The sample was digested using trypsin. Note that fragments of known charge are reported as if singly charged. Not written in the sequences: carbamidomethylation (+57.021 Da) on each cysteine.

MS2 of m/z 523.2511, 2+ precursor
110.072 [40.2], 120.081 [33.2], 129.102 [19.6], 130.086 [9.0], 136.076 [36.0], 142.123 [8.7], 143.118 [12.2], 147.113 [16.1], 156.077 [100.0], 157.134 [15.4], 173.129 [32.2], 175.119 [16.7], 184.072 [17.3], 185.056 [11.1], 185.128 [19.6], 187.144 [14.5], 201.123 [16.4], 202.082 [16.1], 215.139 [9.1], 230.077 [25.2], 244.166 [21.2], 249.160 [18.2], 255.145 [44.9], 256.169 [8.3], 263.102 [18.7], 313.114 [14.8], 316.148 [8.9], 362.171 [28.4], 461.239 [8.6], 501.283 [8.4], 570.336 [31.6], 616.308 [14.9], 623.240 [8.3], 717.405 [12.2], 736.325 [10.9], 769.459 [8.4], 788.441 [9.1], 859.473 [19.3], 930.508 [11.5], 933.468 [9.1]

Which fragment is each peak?
ion	m/z
y1 +H	156.077
y2 +V	255.145
y4 +FV	501.283
y5 +D	616.308
b2 +ND	230.077
b3-18	313.114
a2	202.082
int. DTV	316.148
int. VDF	362.171
int. VDFV	461.239
H immonium	110.072
F immonium	120.081

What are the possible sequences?
NDTVDFVVH [secure]

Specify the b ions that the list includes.
b2.